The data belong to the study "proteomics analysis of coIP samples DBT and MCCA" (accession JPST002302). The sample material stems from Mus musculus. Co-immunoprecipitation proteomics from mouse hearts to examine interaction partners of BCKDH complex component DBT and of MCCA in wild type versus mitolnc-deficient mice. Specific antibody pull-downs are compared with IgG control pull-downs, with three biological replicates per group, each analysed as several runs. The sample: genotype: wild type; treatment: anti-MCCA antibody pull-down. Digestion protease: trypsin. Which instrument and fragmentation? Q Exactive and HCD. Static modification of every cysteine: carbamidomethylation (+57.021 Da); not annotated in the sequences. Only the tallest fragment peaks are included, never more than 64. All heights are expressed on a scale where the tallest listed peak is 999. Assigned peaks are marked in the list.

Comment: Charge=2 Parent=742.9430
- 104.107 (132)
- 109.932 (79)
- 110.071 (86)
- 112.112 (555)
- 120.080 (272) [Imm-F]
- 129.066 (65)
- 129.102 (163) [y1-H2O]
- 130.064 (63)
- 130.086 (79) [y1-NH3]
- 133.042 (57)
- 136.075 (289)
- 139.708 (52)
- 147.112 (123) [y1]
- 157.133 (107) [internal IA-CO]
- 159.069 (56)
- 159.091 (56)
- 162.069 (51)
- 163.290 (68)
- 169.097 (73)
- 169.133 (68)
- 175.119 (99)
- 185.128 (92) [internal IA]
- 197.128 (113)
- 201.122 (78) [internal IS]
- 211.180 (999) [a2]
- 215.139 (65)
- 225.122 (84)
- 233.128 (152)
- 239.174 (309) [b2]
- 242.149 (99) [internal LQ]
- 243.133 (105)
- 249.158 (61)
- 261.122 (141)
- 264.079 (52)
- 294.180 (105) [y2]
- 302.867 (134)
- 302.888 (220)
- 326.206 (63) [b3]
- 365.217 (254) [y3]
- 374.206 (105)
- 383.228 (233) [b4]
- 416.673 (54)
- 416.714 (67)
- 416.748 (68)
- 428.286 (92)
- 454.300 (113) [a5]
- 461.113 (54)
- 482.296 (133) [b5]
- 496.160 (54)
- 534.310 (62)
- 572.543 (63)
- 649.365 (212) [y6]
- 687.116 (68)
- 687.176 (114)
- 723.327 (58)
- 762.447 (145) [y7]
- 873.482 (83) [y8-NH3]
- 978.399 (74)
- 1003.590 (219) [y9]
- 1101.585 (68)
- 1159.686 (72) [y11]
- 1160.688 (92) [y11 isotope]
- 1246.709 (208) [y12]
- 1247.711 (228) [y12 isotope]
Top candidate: (+26)-VISGVLQLGNIAFK
P(correct): 85%
PTMs: an acetaldehyde adduct on the N-terminus
Theoretical neutral mass: 1483.8762 Da
Mass error: -3.2 ppm
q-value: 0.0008
From protein: Myosin-9 (Myh9, Q8VDD5)
Location: 342-355